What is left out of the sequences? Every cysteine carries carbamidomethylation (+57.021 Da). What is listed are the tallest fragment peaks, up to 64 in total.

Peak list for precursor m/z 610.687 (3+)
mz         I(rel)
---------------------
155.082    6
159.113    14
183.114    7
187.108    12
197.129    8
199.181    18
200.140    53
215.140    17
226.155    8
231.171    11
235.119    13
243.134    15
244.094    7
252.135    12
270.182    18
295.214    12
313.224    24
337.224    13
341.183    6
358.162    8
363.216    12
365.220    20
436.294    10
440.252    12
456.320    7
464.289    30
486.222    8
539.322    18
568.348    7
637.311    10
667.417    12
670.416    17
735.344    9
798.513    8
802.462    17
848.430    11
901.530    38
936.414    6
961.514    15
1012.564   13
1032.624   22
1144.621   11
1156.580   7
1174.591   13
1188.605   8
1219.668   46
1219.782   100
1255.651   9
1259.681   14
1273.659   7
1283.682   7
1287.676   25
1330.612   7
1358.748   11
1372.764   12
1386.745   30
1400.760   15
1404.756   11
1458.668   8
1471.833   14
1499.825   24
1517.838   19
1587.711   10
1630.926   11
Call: AKILEDQPHKPKDVVL
Assignment confidence: probable
Modified residues: none; Formula: C83H140N22O24; Calculated monoisotopic mass: 1829.0411 Da; Protein match: UDP-glucuronosyltransferase (ugt-16, G5EGK7); Position in protein: 449-464; Neutral mass: 1829.039 Da; Order taken from the database: A1-K2, E5-Q7, P8-H9, P11-V14, V15-L16
Labelled peaks: 183.114 b2-NH3 | 200.140 b2 | 231.171 y2 | 295.214 b3-H2O | 313.224 b3 | 341.183 PKD internal | 358.162 LED internal | 363.216 PHK internal | 440.252 PKDV internal | 486.222 LEDQ internal | 539.322 PKDVV internal | 670.416 y6 | 798.513 y7 | 1032.624 y9 | 1386.745 y12-H2O | 1404.756 y12 | 1499.825 y13-H2O | 1517.838 y13 | 1630.926 y14

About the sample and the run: The material is from Caenorhabditis elegans. Digestion was done with chymotrypsin.